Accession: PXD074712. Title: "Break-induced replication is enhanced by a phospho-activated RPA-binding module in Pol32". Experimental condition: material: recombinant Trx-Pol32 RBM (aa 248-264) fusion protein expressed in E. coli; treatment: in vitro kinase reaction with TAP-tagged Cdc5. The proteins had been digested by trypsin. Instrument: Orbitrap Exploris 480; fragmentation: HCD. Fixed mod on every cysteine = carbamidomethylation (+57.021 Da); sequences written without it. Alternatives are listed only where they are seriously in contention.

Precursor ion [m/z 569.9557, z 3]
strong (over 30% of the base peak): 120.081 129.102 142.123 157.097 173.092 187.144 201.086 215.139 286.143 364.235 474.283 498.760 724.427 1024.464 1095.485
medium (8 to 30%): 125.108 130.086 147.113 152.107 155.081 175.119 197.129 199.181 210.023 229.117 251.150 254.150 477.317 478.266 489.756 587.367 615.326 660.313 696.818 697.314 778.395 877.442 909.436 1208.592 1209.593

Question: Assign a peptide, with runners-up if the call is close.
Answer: LTGVELADMYHSLMK - secure, 99%

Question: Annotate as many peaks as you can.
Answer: 147.113 [y1], 478.266 [y4], 615.326 [y5], 778.395 [y6], 909.436 [y7], 1024.464 [y8], 1095.485 [y9], 1208.592 [y10], 215.139 [b2], 129.102 [y1-H2O], 130.086 [y1-NH3], 660.313 [y11-H2O++], 197.129 [b2-H2O], 254.150 [b3-H2O], 187.144 [a2], 286.143 [int(GVE)], 1209.593 [y10 isotope]

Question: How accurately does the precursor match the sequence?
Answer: Taking 569.9530 as the calculated m/z, the error equals +4.7 ppm.

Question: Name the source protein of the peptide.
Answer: Enolase 2 (ENO2, P00925, Saccharomyces cerevisiae), residues 274 to 288.